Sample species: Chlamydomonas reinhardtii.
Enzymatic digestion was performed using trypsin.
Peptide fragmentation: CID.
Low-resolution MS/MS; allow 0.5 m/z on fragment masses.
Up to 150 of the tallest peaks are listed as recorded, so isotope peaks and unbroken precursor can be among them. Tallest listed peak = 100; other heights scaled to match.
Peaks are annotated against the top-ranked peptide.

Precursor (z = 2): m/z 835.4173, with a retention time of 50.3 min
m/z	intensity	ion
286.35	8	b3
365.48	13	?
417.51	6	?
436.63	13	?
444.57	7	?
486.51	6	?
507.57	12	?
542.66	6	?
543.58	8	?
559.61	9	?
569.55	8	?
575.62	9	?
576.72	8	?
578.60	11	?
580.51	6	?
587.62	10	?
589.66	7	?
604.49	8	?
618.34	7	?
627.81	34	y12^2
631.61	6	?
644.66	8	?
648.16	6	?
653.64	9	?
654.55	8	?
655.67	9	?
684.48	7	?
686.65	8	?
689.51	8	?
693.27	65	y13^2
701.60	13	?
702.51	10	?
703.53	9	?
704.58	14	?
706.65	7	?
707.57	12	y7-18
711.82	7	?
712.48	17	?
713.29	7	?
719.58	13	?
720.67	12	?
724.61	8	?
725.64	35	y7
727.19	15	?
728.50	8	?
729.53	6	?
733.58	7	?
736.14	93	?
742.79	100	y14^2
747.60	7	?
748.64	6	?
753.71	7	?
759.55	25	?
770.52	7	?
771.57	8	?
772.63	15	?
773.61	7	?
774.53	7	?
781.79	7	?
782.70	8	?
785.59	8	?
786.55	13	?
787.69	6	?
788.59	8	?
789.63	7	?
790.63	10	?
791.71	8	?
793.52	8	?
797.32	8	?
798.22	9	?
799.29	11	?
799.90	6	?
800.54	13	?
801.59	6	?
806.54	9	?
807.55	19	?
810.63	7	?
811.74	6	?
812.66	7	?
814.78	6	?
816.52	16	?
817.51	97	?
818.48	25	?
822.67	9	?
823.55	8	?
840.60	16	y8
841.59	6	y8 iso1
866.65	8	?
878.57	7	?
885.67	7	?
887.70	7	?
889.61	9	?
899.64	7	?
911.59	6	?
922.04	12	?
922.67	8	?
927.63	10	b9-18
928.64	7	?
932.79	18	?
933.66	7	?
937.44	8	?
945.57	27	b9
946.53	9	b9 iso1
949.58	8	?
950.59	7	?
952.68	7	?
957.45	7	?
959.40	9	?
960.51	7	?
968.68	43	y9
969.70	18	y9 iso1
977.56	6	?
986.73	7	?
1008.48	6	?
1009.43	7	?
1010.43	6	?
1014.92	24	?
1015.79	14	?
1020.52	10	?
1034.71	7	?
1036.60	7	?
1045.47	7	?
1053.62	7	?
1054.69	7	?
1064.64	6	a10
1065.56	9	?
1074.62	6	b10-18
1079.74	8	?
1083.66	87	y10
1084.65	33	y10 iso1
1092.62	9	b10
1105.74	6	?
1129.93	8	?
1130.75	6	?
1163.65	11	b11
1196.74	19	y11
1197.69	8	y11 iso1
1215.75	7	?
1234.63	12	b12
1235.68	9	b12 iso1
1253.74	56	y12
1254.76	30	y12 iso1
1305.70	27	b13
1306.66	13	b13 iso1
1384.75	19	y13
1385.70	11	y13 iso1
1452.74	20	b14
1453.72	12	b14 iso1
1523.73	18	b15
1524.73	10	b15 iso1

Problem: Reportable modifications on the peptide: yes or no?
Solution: No reportable modification.

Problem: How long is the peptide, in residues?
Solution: 16 residues long.

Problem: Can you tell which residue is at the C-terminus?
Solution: Lysine, i.e. K.

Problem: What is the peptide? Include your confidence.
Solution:
  GEVMGIDKDFAAAFAK [0.99]